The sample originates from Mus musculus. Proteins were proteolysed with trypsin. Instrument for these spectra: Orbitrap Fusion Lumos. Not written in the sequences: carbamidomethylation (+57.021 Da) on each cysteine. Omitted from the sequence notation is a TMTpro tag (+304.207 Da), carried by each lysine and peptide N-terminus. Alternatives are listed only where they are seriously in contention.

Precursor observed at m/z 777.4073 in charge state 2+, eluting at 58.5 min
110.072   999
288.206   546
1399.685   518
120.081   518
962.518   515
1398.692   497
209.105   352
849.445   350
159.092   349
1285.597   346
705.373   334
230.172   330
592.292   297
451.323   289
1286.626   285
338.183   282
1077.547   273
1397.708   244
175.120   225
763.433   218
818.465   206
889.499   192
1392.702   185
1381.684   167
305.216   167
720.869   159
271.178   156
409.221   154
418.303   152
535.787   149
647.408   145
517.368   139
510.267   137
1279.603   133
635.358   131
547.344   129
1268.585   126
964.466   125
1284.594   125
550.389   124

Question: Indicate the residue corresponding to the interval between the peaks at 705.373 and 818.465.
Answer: The separation is 113.092, consistent with leucine or isoleucine (L/I) at residue mass 113.084.

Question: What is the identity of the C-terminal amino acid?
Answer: The residue is leucine or isoleucine (L/I).

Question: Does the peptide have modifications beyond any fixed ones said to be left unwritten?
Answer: No, none.

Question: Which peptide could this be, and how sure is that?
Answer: GDDLLAMMDRL (prob. 99%)

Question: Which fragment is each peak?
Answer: 288.206 (y2) | 962.518 (y8) | 849.445 (y7) | 705.373 (b4) | 592.292 (b3) | 1077.547 (y9) | 818.465 (b5) | 889.499 (b6) | 305.216 (cleaved tag) | 271.178 (y2-NH3)

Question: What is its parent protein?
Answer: Protein OSCP1 (Oscp1, Q8BHW2), residues 369 to 379.